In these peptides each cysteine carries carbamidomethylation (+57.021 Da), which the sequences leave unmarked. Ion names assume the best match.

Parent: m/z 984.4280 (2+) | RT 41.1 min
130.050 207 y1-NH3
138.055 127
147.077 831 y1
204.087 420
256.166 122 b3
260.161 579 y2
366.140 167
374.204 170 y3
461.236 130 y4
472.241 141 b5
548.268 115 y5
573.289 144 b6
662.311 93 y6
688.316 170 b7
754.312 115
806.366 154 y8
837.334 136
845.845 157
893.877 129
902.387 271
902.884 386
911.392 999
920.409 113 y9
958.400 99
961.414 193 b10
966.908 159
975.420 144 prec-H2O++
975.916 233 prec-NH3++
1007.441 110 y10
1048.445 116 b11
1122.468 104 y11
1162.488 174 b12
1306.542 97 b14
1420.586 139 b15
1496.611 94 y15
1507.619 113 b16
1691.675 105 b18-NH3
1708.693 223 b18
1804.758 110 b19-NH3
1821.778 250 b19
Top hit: ALASETN[Deamidated]GTDSNGSNSSNIQ
P(correct): 0.99
Modifications: deamidation on N7 | Elemental formula: C75H122N24O38 | Calculated monoisotopic mass: 1966.8352 Da | Cleavages seen: 14 of 19 | Precursor neutral mass: 1966.841 Da

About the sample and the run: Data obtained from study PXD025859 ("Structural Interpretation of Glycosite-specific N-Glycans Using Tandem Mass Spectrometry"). Recorded for this sample: organism: Mus musculus; material: brain; treatment: untreated; extract: MAX glycopeptide enrichment. The protease used was trypsin. The measurements used Orbitrap Fusion Lumos as the mass spectrometer and HCD for fragmentation.